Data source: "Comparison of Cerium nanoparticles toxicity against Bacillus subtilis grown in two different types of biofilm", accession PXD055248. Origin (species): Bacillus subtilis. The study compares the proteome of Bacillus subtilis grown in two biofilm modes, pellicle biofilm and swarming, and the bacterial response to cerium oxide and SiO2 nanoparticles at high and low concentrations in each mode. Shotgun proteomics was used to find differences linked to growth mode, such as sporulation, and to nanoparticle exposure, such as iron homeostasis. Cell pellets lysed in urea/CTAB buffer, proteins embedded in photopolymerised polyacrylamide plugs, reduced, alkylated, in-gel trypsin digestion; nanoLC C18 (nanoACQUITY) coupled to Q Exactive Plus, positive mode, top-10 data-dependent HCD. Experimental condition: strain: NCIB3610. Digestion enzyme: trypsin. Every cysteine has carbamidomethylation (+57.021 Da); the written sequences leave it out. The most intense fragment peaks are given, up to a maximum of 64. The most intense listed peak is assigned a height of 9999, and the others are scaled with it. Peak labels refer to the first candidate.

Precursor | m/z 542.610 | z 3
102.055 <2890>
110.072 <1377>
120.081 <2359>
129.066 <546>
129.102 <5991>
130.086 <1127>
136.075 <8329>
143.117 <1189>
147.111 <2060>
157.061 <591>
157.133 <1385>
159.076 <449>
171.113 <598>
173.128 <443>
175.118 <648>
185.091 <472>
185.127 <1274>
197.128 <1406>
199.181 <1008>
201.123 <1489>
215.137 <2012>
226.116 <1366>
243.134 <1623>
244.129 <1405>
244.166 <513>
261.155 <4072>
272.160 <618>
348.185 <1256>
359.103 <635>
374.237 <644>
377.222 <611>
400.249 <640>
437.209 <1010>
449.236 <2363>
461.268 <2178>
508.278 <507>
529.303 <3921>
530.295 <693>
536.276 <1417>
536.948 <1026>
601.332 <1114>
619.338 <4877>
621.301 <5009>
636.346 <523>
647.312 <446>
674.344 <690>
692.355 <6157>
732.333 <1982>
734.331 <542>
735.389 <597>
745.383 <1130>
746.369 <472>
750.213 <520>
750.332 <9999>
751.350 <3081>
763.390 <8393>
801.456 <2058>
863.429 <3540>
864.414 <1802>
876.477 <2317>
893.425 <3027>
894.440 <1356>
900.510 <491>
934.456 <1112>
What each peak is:
- 147.11: y1 +K
- 261.16: y2 +N
- 374.24: y3 +L
- 461.27: y4 +S
- 621.30: y5 +C
- 750.33: y6 +E
- 863.43: y7 +I
- 934.46: y8 +A
- 400.25: b4
- 529.30: b5 +E
- 692.36: b6 +Y
- 763.39: b7 +A
- 876.48: b8 +I
- 129.10: y1-18
- 130.09: y1-17
- 244.13: y2-17
- 732.33: y6-18
- 674.34: b6-18
- 745.38: b7-18
- 746.37: b7-17
- 157.13: internal IA-28
- 173.13: internal SI-28
- 185.13: internal IA
- 201.12: internal SI
- 215.14: internal IE-28
- 243.13: internal IE
- 272.16: internal SIA
- 102.06: imm E
- 136.08: imm Y
Best candidate: KSIAEYAIECSLNK - 0.99
Modified residues: only the fixed ones
Molecular formula: C70H116N18O24S
Theoretical neutral mass: 1624.8131 Da
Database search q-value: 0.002
Cleavage: one end was not made by the enzyme